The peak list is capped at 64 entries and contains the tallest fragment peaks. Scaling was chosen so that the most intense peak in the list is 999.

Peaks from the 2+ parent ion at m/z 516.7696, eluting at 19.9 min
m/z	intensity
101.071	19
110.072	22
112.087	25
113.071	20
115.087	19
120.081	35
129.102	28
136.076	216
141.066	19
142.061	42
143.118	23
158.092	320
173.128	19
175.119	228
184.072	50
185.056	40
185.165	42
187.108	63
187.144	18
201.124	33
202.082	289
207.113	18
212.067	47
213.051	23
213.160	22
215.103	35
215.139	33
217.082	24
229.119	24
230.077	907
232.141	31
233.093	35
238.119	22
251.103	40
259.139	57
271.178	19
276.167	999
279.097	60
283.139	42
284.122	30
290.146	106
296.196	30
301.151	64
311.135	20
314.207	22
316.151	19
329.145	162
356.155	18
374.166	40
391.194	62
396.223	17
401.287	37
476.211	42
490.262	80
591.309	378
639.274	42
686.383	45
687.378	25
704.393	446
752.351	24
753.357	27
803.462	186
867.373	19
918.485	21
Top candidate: (cam)-GDVLTVDTR, moderate
Observed mass: 1031.525 Da
Peak identities: 112.087 = imm(R-17), 158.092 = y1-17, 173.128 = internal TV-28, 175.119 = y1, 185.165 = internal VL-28, 187.108 = internal DV-28, 187.144 = internal LT-28, 201.124 = internal TV, 202.082 = a2, 212.067 = b2-18, 213.160 = internal VL, 215.103 = internal DV, 215.139 = internal LT, 217.082 = internal DT, 230.077 = b2, 259.139 = y2-17, 276.167 = y2, 296.196 = internal VLT-18, 301.151 = a3, 311.135 = b3-18, 314.207 = internal VLT, 316.151 = internal TVD, 329.145 = b3, 374.166 = y3-17, 391.194 = y3, 490.262 = y4, 591.309 = y5, 686.383 = y6-18, 704.393 = y6, 803.462 = y7, 918.485 = y8

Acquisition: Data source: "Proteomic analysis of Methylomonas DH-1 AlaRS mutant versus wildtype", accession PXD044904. The biological source of the sample is Methylomonas sp. The sample: strain: DH-1; material: cells; medium: nitrate mineral salts medium with 20% methane. Enzyme: trypsin. Acquired on Q Exactive Plus with HCD.